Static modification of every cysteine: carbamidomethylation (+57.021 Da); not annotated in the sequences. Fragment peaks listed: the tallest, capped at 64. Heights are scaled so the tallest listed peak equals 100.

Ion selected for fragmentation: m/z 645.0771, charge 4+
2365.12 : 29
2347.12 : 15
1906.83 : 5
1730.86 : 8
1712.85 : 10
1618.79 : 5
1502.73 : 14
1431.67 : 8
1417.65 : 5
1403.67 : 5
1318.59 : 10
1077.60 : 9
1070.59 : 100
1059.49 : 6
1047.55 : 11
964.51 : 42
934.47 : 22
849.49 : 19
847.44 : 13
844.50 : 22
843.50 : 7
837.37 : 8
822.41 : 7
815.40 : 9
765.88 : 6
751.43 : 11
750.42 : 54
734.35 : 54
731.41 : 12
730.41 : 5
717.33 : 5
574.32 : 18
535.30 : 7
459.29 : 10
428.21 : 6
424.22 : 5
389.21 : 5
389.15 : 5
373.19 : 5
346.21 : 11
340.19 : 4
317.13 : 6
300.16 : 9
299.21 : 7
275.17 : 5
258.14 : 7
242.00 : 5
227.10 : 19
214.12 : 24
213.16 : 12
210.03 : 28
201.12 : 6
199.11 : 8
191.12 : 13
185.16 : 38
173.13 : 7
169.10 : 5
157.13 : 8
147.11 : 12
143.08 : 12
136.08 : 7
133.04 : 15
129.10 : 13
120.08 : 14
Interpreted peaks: 129.10 -> y1-H2O | 133.04 -> immonium C(cam) | 147.11 -> y1 | 185.16 -> a2 | 213.16 -> b2 | 258.14 -> y2-NH3 | 275.17 -> y2 | 300.16 -> DLA internal | 317.13 -> CGV internal | 346.21 -> y3 | 373.19 -> b3 | 389.15 -> LCD internal | 424.22 -> y7++ | 428.21 -> DLAQ internal | 459.29 -> y4 | 574.32 -> y5 | 717.33 -> y6-NH3 | 734.35 -> y6 | 765.88 -> b13++ | 822.41 -> b14++ | 847.44 -> y7 | 934.47 -> y8 | 1047.55 -> y9 | 1403.67 -> a12 | 1431.67 -> b12 | 1712.85 -> b15-H2O | 1730.86 -> b15 | 2347.12 -> y20-H2O | 2365.12 -> y20
Putative IDs:
* LVCVDRN(deam)DKLCGVLSLCDLAQK [highly likely]
Formula: C107H185N31O36S3 | Bond coverage: 12 of 21 | Order taken from the database: L1-V2, V4-G12

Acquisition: Source species: Acanthamoeba castellanii str. Neff. Recorded for this sample: strain: Neff; material: purified mature cyst walls. Protease: trypsin.